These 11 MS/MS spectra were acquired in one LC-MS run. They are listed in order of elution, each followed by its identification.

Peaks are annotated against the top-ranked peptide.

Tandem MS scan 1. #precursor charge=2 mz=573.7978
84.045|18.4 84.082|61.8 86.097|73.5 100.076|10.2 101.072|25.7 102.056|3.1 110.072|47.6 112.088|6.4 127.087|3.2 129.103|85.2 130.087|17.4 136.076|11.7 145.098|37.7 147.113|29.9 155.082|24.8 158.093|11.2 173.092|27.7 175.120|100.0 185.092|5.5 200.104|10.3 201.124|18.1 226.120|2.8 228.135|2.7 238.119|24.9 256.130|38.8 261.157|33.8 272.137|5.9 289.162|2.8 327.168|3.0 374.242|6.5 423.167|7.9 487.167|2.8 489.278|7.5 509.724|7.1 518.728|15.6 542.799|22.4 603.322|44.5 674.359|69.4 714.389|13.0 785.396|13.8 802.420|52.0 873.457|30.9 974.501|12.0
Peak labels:
y1 175.120
y2 289.162
y4 489.278
y5 603.322
y6 674.359
y7 802.420
y8 873.457
y9 974.501
b2 173.092
y1-17 158.093
y2-17 272.137
y7-17 785.396
b2-18 155.082
b3-18 256.130
b4-18 327.168
a2 145.098
internal-AQ 200.104
internal-SL 201.124
internal-LN 228.135
imm Q-17 84.045
imm L/I 86.097
imm Q 101.072
imm R-17 112.088
First choice: ATTAQANSLNR - confident, 99%

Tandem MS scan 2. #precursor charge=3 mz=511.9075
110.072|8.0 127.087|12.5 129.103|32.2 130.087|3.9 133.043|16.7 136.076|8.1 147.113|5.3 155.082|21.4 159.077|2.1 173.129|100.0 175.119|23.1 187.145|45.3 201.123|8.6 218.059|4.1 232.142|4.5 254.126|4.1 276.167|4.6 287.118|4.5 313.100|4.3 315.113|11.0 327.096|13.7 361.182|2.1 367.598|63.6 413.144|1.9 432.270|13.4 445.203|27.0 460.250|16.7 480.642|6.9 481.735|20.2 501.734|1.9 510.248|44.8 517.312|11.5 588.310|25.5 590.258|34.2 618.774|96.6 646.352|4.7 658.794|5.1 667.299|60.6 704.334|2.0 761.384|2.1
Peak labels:
y1 175.119
y2 276.167
y3 432.270
y6^2 361.182
y9^2 481.735
y10^2 510.248
y11^2 590.258
y12^2 618.774
y13^2 667.299
y13^3 445.203
b2 201.123
y6-17 704.334
y10-17^2 501.734
y13-17^2 658.794
a2 173.129
internal-PG-28 127.087
internal-PG 155.082
internal-GC[Carbamidomethyl] 218.059
internal-PGC[Carbamidomethyl] 315.113
imm C(cam) 133.043
First choice: SLPGC[Carbamidomethyl]GPGSSSDRTR - confident, 99%

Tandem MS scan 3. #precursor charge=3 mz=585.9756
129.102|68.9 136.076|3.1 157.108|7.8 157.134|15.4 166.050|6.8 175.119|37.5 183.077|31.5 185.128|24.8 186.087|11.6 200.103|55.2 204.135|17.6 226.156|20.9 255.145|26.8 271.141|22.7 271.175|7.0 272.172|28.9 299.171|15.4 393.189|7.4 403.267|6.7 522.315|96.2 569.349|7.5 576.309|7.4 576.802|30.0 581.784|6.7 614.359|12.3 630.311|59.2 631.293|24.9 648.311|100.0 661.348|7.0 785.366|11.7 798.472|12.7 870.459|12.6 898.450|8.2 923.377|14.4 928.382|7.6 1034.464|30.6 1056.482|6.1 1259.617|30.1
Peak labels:
y2 204.135
y4 403.267
y6 661.348
y9 1034.464
y10^2 581.784
y11 1259.617
y11^2 630.311
b2 200.103
b3 271.141
y1-18 129.102
b2-17 183.077
First choice: AQAILPKEEDEEAKGK - confident, 99%

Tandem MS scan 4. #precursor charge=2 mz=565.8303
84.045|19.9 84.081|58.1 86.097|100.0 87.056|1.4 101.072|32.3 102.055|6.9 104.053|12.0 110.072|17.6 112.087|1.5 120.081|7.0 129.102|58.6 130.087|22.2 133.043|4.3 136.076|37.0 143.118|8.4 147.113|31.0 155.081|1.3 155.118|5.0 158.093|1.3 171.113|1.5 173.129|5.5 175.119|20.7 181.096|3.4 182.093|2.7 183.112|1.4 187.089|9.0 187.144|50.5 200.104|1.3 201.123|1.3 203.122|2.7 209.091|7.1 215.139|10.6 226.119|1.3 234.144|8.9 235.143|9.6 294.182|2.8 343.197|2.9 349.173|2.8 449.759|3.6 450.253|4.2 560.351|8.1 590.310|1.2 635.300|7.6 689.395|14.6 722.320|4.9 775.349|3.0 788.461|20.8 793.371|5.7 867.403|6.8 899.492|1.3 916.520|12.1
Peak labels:
y1 147.113
y5 560.351
y6 689.395
y7 788.461
y8 916.520
b2 215.139
b3 343.197
y1-18 129.102
y1-17 130.087
y8-17 899.492
y8-18^2 449.759
y8-17^2 450.253
a2 187.144
internal-TV-28 173.129
internal-TV-18 183.112
internal-TV 201.123
imm E-18 84.045
imm K-17 84.081
imm L/I 86.097
imm Q 101.072
imm E 102.055
imm R-17 112.087
First choice: TLQVEGRTVK - confident, 99%

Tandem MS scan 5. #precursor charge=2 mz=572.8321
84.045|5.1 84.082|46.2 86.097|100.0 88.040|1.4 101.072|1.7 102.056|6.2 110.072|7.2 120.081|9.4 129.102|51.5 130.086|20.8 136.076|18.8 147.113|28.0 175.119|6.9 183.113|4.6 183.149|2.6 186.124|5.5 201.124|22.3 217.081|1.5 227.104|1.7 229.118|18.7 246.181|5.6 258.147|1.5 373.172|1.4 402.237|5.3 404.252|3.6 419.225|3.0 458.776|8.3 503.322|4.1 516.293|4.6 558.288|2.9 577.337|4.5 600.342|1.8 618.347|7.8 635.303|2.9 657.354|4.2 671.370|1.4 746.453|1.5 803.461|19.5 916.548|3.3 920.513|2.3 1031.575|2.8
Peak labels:
y1 147.113
y2 246.181
y4 404.252
y5 503.322
y6 618.347
y7 746.453
y8 803.461
y8^2 402.237
y9 916.548
y9^2 458.776
y10 1031.575
y10^2 516.293
b2 229.118
y1-18 129.102
y1-17 130.086
y6-18 600.342
a2 201.124
internal-GK 186.124
internal-VSA 258.147
internal-DVSA 373.172
imm K-17 84.082
imm L/I 86.097
imm D 88.040
First choice: IDIGKDVSAVK - confident, 99%

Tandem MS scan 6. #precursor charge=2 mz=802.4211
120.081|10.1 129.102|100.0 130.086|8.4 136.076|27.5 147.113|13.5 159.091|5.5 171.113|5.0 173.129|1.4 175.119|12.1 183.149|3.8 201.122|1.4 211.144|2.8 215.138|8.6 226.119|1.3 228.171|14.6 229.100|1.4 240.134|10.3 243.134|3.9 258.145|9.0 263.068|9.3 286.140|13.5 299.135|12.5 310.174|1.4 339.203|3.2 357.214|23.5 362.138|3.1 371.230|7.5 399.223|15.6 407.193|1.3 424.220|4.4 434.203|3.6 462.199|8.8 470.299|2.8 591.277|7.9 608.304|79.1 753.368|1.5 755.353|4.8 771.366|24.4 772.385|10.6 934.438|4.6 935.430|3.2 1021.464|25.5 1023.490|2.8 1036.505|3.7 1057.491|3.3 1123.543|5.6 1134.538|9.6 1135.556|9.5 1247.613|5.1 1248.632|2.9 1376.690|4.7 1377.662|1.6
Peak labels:
y1 147.113
y2 310.174
y3 424.220
y5 608.304
y6 771.366
y7 934.438
y8 1021.464
y9 1134.538
y11 1376.690
b2 228.171
b3 357.214
b4 470.299
y1-18 129.102
y1-17 130.086
y3-17 407.193
y5-17 591.277
b2-17 211.144
b3-18 339.203
internal-LS-28 173.129
internal-LS 201.122
internal-EI-28 215.138
internal-KE-18 240.134
internal-EI 243.134
internal-KE 258.145
internal-PSN 299.135
internal-KEI 371.230
internal-YPSN 462.199
imm Y 136.076
First choice: VKEILSYYPSNYK - confident, 99%

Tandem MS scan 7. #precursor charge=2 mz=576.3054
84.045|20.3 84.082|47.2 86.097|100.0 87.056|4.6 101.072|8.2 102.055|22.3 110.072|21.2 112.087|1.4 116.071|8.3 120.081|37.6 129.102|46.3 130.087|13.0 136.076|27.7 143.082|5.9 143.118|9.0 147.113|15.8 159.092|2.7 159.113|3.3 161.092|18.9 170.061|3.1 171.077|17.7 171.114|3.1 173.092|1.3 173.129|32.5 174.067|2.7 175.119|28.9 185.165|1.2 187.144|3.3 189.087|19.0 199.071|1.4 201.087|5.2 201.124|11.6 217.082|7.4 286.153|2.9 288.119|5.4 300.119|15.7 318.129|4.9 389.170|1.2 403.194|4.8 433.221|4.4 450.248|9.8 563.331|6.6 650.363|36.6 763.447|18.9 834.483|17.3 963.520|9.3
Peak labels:
y1 175.119
y3 450.248
y4 563.331
y5 650.363
y6 763.447
y7 834.483
y8 963.520
b2 189.087
b3 318.129
b4 389.170
y2-17 286.153
y3-17 433.221
b2-18 171.077
b3-18 300.119
a2 161.092
internal-EA-28 173.092
internal-LS-28 173.129
internal-SE-18 199.071
internal-EA 201.087
internal-LS 201.124
internal-SE 217.082
internal-SEA 288.119
imm E-18 84.045
imm L/I 86.097
imm Q 101.072
imm E 102.055
imm R-17 112.087
imm F 120.081
First choice: TSEALSIFQR - confident, 99%

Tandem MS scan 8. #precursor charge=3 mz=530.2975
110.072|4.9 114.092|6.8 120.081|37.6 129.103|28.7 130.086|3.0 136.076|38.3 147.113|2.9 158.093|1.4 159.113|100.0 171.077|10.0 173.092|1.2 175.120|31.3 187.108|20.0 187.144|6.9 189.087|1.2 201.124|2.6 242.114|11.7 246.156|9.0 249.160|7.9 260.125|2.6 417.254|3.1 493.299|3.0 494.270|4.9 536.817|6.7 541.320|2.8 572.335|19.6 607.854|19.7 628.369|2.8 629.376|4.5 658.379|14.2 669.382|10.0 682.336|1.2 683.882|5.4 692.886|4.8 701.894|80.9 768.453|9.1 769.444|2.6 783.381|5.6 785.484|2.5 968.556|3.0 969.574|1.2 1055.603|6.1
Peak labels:
y1 175.120
y6 785.484
y8^2 493.299
y9^2 536.817
y10^2 572.335
y11^2 607.854
y12^2 658.379
y13^2 701.894
b2 187.108
y1-17 158.093
y4-17 541.320
y5-17 669.382
y6-17 768.453
y9-17 1055.603
y13-18^2 692.886
a2 159.113
internal-ST-18 171.077
internal-TA 173.092
internal-ST 189.087
internal-SL 201.124
internal-STA-18 242.114
internal-STA 260.125
First choice: SVSTAASSLVQNLRR - confident, 99%

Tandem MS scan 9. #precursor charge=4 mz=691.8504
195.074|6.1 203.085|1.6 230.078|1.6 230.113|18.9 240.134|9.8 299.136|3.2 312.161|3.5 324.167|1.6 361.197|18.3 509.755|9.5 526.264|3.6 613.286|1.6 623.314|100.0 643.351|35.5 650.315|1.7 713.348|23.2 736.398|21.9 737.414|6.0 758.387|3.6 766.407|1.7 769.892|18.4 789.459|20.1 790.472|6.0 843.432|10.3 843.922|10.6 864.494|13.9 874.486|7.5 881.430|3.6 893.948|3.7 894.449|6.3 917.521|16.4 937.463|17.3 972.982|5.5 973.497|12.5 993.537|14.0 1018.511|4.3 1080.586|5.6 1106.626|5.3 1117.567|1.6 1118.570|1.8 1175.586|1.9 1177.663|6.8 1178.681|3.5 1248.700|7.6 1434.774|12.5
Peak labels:
y4 526.264
y5 623.314
y5^2 312.161
y6 736.398
y7 864.494
y8 993.537
y9 1106.626
y10 1177.663
y11 1248.700
y12 1434.774
b2 230.113
b3-18 299.136
internal-ND 230.078
First choice: TQSVNDDEEALKWAAIEKLPTYSR - fairly confident, 90%

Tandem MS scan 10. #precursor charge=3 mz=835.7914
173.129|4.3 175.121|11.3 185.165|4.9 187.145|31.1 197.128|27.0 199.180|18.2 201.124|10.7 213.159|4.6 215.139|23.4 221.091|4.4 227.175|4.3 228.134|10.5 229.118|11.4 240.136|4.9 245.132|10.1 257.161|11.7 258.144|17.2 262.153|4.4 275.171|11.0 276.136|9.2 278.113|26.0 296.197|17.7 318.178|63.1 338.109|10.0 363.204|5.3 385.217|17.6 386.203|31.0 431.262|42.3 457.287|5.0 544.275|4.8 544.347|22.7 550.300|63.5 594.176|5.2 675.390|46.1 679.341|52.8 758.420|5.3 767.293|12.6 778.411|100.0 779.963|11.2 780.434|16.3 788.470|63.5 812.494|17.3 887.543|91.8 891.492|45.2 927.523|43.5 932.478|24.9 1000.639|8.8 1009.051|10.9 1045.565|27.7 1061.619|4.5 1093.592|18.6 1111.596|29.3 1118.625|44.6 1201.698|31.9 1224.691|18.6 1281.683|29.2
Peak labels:
y2 275.171
y4 550.300
y5 679.341
y6 778.411
y7 891.492
y9 1061.619
y10 1118.625
y11 1281.683
b2 215.139
b7 812.494
b8 927.523
b10 1111.596
b11 1224.691
y2-18 257.161
y2-17 258.144
y3-17 386.203
b2-18 197.128
b3-18 296.197
b10-18 1093.592
a2 187.145
internal-TV-28 173.129
internal-IV-28 185.165
internal-LI-28 199.180
internal-TV 201.124
internal-IV 213.159
internal-YG 221.091
internal-LI 227.175
internal-GGL 228.134
internal-VE 229.118
internal-FQ 276.136
internal-YGG 278.113
First choice: ITVEQKIDPSIYGGLIVEFQQK - confident, 99%

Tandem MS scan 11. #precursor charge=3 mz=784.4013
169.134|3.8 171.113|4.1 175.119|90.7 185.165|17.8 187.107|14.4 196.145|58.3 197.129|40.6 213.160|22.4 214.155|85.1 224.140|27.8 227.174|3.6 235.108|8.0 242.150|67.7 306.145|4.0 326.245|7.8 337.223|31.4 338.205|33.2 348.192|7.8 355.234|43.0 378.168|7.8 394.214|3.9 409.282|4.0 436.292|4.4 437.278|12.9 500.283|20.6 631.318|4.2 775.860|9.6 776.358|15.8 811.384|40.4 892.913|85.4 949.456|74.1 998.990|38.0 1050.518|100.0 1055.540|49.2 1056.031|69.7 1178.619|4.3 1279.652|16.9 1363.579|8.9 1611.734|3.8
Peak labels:
y1 175.119
y4 500.283
y5 631.318
y6^2 394.214
y13^2 775.860
y14^2 811.384
y15^2 892.913
y16^2 949.456
y17^2 998.990
y18^2 1055.540
b2 242.150
b3 355.234
y11-17 1363.579
b2-18 224.140
b3-18 337.223
b3-17 338.205
b4-18 436.292
b4-17 437.278
a2 214.155
internal-AV 171.113
internal-LV-28 185.165
internal-LV 213.160
internal-IL 227.174
internal-YA 235.108
internal-YAA 306.145
internal-ILV 326.245
internal-IYA 348.192
y13^2 iso1 776.358
First choice: QILVIYAAVNGFC[Carbamidomethyl]DRMPLDR - confident, 99%

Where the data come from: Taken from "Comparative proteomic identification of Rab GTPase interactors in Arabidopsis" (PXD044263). Taxon: Arabidopsis thaliana. Proteolytic enzyme: trypsin. Spectra from Q Exactive.